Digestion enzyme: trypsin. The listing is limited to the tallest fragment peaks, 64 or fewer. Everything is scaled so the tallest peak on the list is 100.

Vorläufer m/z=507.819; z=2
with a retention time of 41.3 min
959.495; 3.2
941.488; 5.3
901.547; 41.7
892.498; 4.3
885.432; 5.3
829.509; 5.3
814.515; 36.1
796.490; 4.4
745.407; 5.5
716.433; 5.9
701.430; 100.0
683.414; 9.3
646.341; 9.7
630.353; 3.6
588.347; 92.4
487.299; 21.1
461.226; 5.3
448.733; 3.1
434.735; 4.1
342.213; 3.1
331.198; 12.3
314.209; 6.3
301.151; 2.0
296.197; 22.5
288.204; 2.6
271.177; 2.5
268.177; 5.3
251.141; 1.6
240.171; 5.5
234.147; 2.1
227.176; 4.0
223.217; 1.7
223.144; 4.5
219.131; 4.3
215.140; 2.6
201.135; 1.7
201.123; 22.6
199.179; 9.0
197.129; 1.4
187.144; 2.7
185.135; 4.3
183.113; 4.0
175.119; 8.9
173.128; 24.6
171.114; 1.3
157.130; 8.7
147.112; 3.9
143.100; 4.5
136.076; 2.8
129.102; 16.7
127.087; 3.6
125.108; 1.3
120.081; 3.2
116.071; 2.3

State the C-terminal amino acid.
Arginine, i.e. R.

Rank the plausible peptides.
LSILTAQLR [0.99]

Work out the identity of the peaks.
{"175.119": "y1+", "288.204": "y2+", "487.299": "y4+", "588.347": "y5+", "701.430": "y6+", "814.515": "y7+", "901.547": "y8+", "201.123": "b2+", "314.209": "b3+", "271.177": "y2-NH3+", "683.414": "y6-H2O+", "342.213": "y6-H2O++", "183.113": "b2-H2O+", "296.197": "b3-H2O+", "173.128": "a2+", "187.144": "int LT-CO", "197.129": "int LT-H2O", "199.179": "int IL-CO", "215.140": "int LT", "227.176": "int IL", "301.151": "int TAQ"}

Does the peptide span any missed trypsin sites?
Zero missed sites.